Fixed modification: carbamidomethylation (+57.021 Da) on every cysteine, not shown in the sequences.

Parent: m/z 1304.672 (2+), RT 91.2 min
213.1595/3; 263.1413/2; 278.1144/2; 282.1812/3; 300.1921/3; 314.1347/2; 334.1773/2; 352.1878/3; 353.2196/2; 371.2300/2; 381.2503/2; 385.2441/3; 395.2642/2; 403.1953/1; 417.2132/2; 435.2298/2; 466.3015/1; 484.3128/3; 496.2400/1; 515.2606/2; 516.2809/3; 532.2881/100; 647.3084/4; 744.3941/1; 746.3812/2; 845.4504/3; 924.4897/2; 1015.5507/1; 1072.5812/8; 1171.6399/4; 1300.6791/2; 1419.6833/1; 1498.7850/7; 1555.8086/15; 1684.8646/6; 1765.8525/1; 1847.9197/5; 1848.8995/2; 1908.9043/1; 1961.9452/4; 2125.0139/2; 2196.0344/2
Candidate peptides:
#1 VLSIAYNYEGPTEVGGLVVDPPYR 0.99
Mods: none; Elemental formula: C120H182N28O37; Share of listed intensity explained: 88%; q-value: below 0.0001; From protein: Arginine N-succinyltransferase (MXAN_6454, Q1CYE6); Organism: Myxococcus xanthus; Measured neutral mass: 2607.329 Da
Assignments:
213.1595/3 (b2); 263.1413/2 (unassigned); 278.1144/2 (int. YN); 282.1812/3 (b3-H2O); 300.1921/3 (b3); 314.1347/2 (unassigned); 334.1773/2 (unassigned); 352.1878/3 (unassigned); 353.2196/2 (unassigned); 371.2300/2 (unassigned); 381.2503/2 (unassigned); 385.2441/3 (int. LSIA); 395.2642/2 (b4-H2O); 403.1953/1 (unassigned); 417.2132/2 (unassigned); 435.2298/2 (y3); 466.3015/1 (b5-H2O); 484.3128/3 (b5); 496.2400/1 (unassigned); 515.2606/2 (y4-NH3); 516.2809/3 (unassigned); 532.2881/100 (y4); 647.3084/4 (y5); 744.3941/1 (b7-NH3); 746.3812/2 (y6); 845.4504/3 (y7); 924.4897/2 (b8); 1015.5507/1 (y9); 1072.5812/8 (y10); 1171.6399/4 (y11); 1300.6791/2 (y12); 1419.6833/1 (b13-H2O); 1498.7850/7 (y14); 1555.8086/15 (y15); 1684.8646/6 (y16); 1765.8525/1 (unassigned); 1847.9197/5 (y17); 1848.8995/2 (unassigned); 1908.9043/1 (unassigned); 1961.9452/4 (y18); 2125.0139/2 (y19); 2196.0344/2 (y20)

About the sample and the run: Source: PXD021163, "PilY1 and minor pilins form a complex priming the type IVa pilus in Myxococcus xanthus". The specimen is from Myxococcus xanthus DK 1622. Recorded for this sample: strain: DK1622 derivative. The proteins underwent trypsin digestion. Measurements were performed with Q Exactive as the instrument.